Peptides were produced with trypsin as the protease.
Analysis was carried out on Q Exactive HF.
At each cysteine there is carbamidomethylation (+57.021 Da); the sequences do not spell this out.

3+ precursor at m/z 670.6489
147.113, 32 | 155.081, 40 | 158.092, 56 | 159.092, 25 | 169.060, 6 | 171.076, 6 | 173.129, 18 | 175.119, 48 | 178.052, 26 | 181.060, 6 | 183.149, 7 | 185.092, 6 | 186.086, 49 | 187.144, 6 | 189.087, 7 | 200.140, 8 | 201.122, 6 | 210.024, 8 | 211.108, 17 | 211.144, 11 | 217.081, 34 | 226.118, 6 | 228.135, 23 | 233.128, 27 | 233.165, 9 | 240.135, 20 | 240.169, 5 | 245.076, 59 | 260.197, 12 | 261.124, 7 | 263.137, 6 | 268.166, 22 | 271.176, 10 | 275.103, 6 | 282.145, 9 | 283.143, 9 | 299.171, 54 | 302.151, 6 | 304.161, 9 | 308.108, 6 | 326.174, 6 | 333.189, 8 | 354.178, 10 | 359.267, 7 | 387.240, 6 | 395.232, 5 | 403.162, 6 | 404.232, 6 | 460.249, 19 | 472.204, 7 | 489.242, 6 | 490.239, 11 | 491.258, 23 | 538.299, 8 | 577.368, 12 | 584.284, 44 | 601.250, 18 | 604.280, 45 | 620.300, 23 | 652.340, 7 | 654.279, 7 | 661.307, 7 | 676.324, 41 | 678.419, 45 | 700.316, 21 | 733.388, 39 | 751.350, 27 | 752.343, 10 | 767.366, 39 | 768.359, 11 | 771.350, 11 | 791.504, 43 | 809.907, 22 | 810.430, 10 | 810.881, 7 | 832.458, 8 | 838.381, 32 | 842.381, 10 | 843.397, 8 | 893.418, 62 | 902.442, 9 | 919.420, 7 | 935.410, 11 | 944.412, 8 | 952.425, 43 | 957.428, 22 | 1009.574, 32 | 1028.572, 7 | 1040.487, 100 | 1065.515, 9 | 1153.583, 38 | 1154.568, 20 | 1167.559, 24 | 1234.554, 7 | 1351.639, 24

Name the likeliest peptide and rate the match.
DEFPGIPSPLDAAVECHR
Estimated probability: 0.99

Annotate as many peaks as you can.
158.092: y1-NH3, 175.119: y1, 217.081: a2, 245.076: b2, 268.166: internal PGI, 282.145: internal PSP, 302.151: internal FPG, 395.232: internal IPSP, 472.204: y3, 584.284: y10^2, 601.250: y4, 676.324: y12^2, 700.316: y5, 771.350: y6, 809.907: y15^2, 842.381: y7, 843.397: b8, 957.428: y8, 1167.559: y10, 1351.639: y12

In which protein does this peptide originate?
Hemopexin (HPX, P02790), residues 134 to 151.

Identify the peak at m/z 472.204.
At m/z 472.204 the ion is y3, which denotes the last 3 residues (CHR), charge 1+.

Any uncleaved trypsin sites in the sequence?
None.